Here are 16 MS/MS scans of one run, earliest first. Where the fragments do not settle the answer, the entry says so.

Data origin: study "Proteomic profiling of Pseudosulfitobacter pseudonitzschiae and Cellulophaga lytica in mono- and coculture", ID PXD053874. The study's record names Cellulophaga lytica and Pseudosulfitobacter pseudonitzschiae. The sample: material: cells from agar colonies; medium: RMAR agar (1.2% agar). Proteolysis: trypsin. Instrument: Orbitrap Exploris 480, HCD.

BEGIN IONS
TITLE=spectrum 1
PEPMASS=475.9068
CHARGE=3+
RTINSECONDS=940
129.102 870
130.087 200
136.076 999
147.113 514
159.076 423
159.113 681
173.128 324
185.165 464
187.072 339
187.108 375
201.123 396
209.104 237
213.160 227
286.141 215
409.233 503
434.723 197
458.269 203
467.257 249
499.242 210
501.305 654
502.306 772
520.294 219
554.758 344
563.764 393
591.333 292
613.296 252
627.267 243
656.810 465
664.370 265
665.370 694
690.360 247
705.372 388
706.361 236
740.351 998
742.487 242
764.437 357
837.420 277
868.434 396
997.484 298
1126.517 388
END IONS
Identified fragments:
129.102,y1-H2O
130.087,y1-NH3
136.076,Imm-Y
147.113,y1
173.128,a2
201.123,b2
434.723,y7++
499.242,y8++
520.294,y4
554.758,y9-H2O++
563.764,y9++
591.333,y5
613.296,y10++
656.810,y11++
705.372,y6
868.434,y7
997.484,y8
1126.517,y9
Rank 1: ISVEEYNAAC[+71.0371]KK
Confidence in the match: fairly confident

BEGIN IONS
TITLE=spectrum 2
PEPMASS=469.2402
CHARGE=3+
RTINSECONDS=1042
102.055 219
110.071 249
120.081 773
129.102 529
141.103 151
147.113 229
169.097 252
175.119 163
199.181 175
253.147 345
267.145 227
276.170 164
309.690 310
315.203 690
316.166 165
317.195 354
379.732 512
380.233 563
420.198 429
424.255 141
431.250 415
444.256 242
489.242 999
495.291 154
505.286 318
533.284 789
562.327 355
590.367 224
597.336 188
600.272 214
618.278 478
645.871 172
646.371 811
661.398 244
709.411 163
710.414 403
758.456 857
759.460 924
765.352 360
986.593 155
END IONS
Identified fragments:
102.055,a1
120.081,Imm-F
175.119,y1
317.195,y3
424.255,b4-H2O
489.242,y5
495.291,b5-H2O
600.272,y6-H2O
618.278,y6
765.352,y7
Rank 1: EKIAAQFEGDAAR
Confidence in the match: fairly confident
Mods: none | Intensity explained: 26% | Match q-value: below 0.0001
Looks chimeric with: IPAHNIPAFKPAK, 3+, precursor 468.61. Ions: y1 147.113, y3 315.203, b5 533.284, y5 590.367, b6 646.371, y6 661.398, y7 758.456

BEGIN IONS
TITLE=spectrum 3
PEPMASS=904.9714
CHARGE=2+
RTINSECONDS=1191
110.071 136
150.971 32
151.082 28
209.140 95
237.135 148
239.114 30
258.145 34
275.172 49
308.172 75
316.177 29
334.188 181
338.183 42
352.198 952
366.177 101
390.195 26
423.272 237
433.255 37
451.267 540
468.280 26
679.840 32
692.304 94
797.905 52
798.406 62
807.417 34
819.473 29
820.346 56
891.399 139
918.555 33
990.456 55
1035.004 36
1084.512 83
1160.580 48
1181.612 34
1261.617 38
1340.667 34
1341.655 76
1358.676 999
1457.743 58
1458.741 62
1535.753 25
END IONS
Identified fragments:
110.071,Imm-H
209.140,HV-CO internal
237.135,HV internal
239.114,TH internal
258.145,y2-NH3
275.172,y2
334.188,b3-H2O
338.183,THV internal
352.198,b3
390.195,y3
423.272,a4
433.255,b4-H2O
451.267,b4
468.280,PTGLV internal
679.840,y12++
692.304,y5
797.905,y14++
798.406,y14++ isotope
819.473,b8
891.399,y7
1160.580,y10
1261.617,y11
1340.667,y12-H2O
1341.655,y12-NH3
1358.676,y12
1457.743,y13
1458.741,y13 isotope
Rank 1: LTHVPTGLVAQC[+71.0371]QDQK
Confidence in the match: fairly confident

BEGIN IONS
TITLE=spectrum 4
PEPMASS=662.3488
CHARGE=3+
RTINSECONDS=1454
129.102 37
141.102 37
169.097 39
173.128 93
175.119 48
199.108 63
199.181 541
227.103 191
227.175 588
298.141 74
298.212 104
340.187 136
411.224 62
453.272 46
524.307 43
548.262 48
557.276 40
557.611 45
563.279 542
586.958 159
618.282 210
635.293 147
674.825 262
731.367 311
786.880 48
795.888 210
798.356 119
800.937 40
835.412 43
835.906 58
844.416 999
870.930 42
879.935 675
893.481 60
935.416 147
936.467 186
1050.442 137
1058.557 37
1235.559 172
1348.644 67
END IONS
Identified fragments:
141.102,AP-CO internal
169.097,AP internal
175.119,y1
199.108,PE-CO internal
199.181,a2
227.103,PE internal
227.175,b2
298.141,APE internal
298.212,b3
340.187,PEI internal
411.224,LAPE internal
453.272,PEIL internal
524.307,b5
548.262,y4
563.279,y14+++
586.958,y15+++
618.282,y10++
635.293,y5
674.825,y11++
731.367,y12++
786.880,y13-H2O++
795.888,y13++
798.356,y6
835.412,y14-H2O++
835.906,y14-NH3++
844.416,y14++
870.930,y15-H2O++
879.935,y15++
935.416,y7
936.467,y16++
1050.442,y8
1235.559,y10
1348.644,y11
Rank 1: ILAPEILGKDHYSC[+71.0371]AQR
Confidence in the match: fairly confident

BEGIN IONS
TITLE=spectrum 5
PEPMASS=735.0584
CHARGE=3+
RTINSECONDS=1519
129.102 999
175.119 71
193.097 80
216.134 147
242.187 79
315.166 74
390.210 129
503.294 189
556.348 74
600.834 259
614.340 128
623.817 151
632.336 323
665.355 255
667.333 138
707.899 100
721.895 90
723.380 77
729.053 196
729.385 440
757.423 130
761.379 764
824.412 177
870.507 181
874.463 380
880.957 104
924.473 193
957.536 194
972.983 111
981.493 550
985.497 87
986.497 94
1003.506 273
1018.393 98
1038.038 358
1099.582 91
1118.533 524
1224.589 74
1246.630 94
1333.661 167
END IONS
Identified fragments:
175.119,y1
216.134,SK internal
242.187,b2
315.166,LNS internal
390.210,y3
503.294,y4
556.348,b5
600.834,b11++
623.817,y10++
632.336,y5
665.355,b12++
667.333,y11++
721.895,b13++
729.053,prec-H2O+++
729.385,prec-NH3+++
757.423,b7
761.379,y6
824.412,y14++
870.507,b8
874.463,y7
880.957,y15++
924.473,y16++
957.536,b9
972.983,y17-NH3++
981.493,y17++
985.497,y8-H2O
986.497,y8-H2O isotope
1003.506,y8
1038.038,y18++
1118.533,y9
1246.630,y10
1333.661,y11
Rank 1: KLNSINSLSKDEIEEINTR
Confidence in the match: confident
Mods: none | Intensity explained: 81% | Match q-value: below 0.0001

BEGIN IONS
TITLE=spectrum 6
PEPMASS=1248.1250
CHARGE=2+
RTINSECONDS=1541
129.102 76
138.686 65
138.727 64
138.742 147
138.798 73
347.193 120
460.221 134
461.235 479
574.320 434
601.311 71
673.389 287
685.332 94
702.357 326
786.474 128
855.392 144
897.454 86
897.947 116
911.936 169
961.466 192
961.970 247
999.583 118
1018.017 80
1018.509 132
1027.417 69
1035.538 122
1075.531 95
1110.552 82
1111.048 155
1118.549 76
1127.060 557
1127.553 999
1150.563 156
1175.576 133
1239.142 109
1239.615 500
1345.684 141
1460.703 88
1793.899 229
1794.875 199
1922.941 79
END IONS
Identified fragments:
129.102,y1-H2O
347.193,y3
460.221,PNFT internal
461.235,y4
574.320,y5
601.311,b5
673.389,y6
685.332,b6-NH3
702.357,b6
786.474,y7
855.392,b15++
897.454,y16++
911.936,b16++
961.466,b17++
961.970,b17++ isotope
999.583,y9
1018.017,b18++
1018.509,b9-NH3
1035.538,b9
1110.552,b20++
1111.048,b20++ isotope
1118.549,y20-NH3++
1127.060,y20++
1127.553,y20++ isotope
1150.563,b10
1239.615,prec-NH3++
1345.684,y12
1460.703,y13
1793.899,y16
Rank 1: NKPNFTPHVDC[+71.0371]GDNVIVINAEK
Confidence in the match: fairly confident

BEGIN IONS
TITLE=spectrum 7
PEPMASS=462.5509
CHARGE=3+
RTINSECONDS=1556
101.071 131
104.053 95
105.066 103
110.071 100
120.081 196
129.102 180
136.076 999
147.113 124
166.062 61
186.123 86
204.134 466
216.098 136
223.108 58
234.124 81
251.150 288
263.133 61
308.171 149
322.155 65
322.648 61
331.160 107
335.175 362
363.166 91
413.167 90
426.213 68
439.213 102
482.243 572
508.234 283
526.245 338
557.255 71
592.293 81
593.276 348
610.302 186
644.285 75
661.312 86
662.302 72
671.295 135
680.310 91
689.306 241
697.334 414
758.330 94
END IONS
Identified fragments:
101.071,Imm-Q
104.053,Imm-M
110.071,Imm-H
120.081,Imm-F
129.102,y1-H2O
136.076,Imm-Y
147.113,y1
186.123,y2-H2O
204.134,y2
216.098,SQ internal
251.150,b2
308.171,b3
335.175,y3
363.166,SQF internal
439.213,b4
482.243,y4
508.234,b5-H2O
526.245,b5
593.276,y5-NH3
610.302,y5
661.312,a6
671.295,b6-H2O
680.310,y6-NH3
689.306,b6
697.334,y6
758.330,b7-H2O
Rank 1: LHGMSYSQFMGK
Confidence in the match: confident
Mods: none | Intensity explained: 86% | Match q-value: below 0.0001

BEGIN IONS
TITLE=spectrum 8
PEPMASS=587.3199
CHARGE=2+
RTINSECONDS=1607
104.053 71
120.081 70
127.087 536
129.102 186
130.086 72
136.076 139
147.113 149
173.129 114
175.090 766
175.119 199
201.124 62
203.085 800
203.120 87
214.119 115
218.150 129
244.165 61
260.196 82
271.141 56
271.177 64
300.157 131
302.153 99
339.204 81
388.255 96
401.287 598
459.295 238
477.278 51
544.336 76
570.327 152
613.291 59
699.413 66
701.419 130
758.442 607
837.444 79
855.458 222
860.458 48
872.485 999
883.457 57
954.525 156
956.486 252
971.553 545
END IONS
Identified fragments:
129.102,y1-H2O
130.086,y1-NH3
136.076,Imm-Y
147.113,y1
201.124,y2-NH3
218.150,y2
699.413,y6
956.486,b8
Rank 1: (pyro)-QISYLRPDAK
Confidence in the match: fairly confident
Mods: cyclisation to pyroglutamate on the N-terminus | Intensity explained: 12% | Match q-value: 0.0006

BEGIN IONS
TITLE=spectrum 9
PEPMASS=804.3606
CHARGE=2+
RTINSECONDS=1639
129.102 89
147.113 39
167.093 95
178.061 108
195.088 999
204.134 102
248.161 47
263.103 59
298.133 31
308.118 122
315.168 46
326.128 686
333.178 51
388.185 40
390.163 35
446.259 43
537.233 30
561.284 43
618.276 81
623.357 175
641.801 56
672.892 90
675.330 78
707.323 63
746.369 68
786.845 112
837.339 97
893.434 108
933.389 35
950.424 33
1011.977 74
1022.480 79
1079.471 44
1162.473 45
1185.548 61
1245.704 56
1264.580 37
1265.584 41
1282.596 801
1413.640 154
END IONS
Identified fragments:
129.102,y1-H2O
147.113,y1
167.093,a2
195.088,b2
204.134,y2
298.133,a3
308.118,b3-H2O
315.168,y3-H2O
326.128,b3
333.178,y3
390.163,PYE internal
446.259,y4
537.233,PYEF internal
561.284,y5
641.801,y11++
675.330,y6
707.323,y12++
746.369,y7
893.434,y8
933.389,b8
1022.480,y9
1162.473,b10
1185.548,y10
1264.580,y11-H2O
1265.584,y11-NH3
1282.596,y11
1413.640,y12
Rank 1: GHMPYEFANDIEGK
Confidence in the match: confident
Mods: none | Intensity explained: 80% | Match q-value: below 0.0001

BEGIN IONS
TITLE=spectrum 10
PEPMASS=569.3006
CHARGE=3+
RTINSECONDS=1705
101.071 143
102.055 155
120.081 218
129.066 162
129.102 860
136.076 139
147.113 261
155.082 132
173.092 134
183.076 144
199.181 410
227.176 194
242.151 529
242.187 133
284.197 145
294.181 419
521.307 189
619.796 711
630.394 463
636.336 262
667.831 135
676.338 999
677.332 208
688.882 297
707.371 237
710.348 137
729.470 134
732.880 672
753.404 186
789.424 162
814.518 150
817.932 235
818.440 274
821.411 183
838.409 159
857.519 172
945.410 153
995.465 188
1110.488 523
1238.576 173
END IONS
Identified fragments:
101.071,a2
120.081,Imm-F
129.066,b2
129.102,y1-H2O
147.113,y1
199.181,LL-CO internal
227.176,LL internal
242.151,b3
242.187,LK internal
284.197,GLL internal
294.181,y2
521.307,y4
619.796,y10++
636.336,y5
667.831,y11-NH3++
676.338,y11++
707.371,y6
732.880,y12++
789.424,y13++
817.932,y14++
818.440,y14++ isotope
821.411,y7
995.465,y8
1110.488,y9
1238.576,y10
Rank 1: AGLLLKDC[+71.0371]NADQVFK
Confidence in the match: fairly confident

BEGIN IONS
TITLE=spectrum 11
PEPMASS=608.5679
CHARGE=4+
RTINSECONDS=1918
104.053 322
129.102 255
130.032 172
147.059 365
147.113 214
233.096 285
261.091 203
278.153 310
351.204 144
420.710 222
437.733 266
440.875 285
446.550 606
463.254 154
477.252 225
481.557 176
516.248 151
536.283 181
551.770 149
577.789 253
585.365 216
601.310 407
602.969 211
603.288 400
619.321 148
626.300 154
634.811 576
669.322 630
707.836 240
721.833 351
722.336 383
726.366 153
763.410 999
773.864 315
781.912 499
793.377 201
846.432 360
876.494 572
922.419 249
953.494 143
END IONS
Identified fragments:
129.102,y1-H2O
147.113,y1
351.204,y3
420.710,b7++
477.252,b8++
481.557,b12+++
536.283,y5
577.789,b10++
626.300,b11-NH3++
634.811,b11++
721.833,b12++
722.336,b12++ isotope
726.366,b6
763.410,y8
876.494,y9
953.494,b8
Rank 1: FRGHLDNISNNC[+71.0371]LIGAVNAFGK
Confidence in the match: fairly confident

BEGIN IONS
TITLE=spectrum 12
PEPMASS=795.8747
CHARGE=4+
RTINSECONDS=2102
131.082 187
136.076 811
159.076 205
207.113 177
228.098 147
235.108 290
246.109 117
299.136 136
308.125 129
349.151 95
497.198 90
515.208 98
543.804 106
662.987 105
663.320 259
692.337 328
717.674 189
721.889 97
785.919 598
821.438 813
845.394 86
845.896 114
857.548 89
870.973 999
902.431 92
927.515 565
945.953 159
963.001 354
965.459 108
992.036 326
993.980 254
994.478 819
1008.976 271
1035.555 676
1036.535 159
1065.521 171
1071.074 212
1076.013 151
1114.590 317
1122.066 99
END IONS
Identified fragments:
136.076,Imm-Y
308.125,b3
692.337,y5
965.459,y16++
1008.976,y17++
1065.521,y18++
1122.066,y19++
Rank 1: SGYLEC[+71.0371]DVLLSGADYHHTETLLPEQYR
Confidence in the match: tentative

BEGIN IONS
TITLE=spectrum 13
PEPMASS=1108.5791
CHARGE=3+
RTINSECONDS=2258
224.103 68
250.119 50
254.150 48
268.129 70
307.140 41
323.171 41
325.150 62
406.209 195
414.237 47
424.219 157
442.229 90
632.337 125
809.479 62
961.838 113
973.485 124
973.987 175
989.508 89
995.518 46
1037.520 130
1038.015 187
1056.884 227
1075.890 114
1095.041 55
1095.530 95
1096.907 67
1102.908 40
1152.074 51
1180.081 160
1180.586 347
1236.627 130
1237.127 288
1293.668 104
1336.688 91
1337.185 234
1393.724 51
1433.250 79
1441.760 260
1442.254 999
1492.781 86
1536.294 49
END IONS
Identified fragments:
254.150,b3
323.171,b4-H2O
414.237,a5
424.219,b5-H2O
442.229,b5
632.337,y5
973.485,y17++
973.987,y17++ isotope
989.508,y8
1037.520,y19++
1038.015,y19++ isotope
1095.041,y20++
1102.908,prec-NH3+++
1180.081,y22++
1180.586,y22++ isotope
1236.627,y23++
1237.127,y23++ isotope
1336.688,y25++
1337.185,y25++ isotope
1433.250,y27-NH3++
1441.760,y27++
Rank 1: VGPSTPISILGLDGAPQAGDKFNVLEDEREAK
Confidence in the match: fairly confident
Mods: none | Intensity explained: 53% | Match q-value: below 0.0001

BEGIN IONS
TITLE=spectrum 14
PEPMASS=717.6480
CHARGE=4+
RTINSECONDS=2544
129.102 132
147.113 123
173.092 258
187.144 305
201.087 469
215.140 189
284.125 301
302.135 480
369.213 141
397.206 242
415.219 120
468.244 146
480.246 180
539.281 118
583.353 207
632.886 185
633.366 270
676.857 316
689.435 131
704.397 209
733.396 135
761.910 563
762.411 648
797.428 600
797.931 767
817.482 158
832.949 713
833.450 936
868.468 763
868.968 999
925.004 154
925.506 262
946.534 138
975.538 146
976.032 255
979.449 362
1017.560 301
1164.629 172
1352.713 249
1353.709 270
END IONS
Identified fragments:
129.102,y1-H2O
147.113,y1
173.092,b3++
480.246,y4
583.353,b11++
632.886,b12++
979.449,y10
1352.713,b28-NH3++
Rank 1: TKDKLVAPALQVLLGGGNLGDGNGVFADK
Confidence in the match: fairly confident
Mods: none | Intensity explained: 13% | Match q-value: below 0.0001

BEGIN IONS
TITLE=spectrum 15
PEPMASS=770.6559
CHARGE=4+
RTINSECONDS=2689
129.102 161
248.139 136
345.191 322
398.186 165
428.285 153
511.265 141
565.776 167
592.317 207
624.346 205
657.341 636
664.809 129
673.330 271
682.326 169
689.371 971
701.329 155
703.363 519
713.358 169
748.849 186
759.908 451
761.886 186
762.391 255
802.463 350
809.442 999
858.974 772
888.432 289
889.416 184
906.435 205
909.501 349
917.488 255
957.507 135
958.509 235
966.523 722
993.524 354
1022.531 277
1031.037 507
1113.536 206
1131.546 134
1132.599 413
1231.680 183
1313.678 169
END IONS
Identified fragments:
248.139,a2
345.191,y6++
565.776,b10-H2O++
592.317,y5
673.330,b12-H2O++
682.326,b12++
689.371,y6
701.329,b6-NH3
703.363,y12++
759.908,y13++
802.463,y7
809.442,y14++
858.974,y15++
888.432,b8-H2O
889.416,b8-NH3
906.435,b8
909.501,y16++
917.488,y8
957.507,y17-H2O++
966.523,y17++
1022.531,y18-NH3++
1031.037,y18++
1131.546,b10-NH3
1132.599,y10
1231.680,y11
Rank 1: QFNKEASTLENTVVLC[+71.0371]VSKDLPFAQAR
Confidence in the match: fairly confident

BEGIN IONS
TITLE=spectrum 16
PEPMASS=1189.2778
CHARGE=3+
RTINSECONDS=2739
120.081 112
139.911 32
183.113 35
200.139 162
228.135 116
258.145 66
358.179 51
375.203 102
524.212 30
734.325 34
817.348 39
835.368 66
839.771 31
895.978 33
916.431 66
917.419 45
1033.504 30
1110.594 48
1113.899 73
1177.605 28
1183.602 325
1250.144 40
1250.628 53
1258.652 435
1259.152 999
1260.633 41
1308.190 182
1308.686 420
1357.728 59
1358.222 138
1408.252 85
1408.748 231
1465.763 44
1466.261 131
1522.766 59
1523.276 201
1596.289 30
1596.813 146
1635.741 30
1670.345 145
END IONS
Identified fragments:
120.081,Imm-F
200.139,a2
228.135,b2
358.179,b3-NH3
375.203,b3
734.325,b6-NH3
835.368,b7-NH3
1033.504,b9-NH3
1183.602,prec-NH3+++
1250.144,y24-NH3++
1258.652,y24++
1259.152,y24++ isotope
1308.190,y25++
1308.686,y25++ isotope
1357.728,y26++
1358.222,y26++ isotope
1408.252,y27++
1408.748,y27++ isotope
1465.763,y28++
1466.261,y28++ isotope
1522.766,y29++
1523.276,y29++ isotope
1596.289,y30++
Rank 1: QVFFNDTVVPAENMLAGRGEGFKIAMNALNVGR
Confidence in the match: fairly confident
Mods: none | Intensity explained: 81% | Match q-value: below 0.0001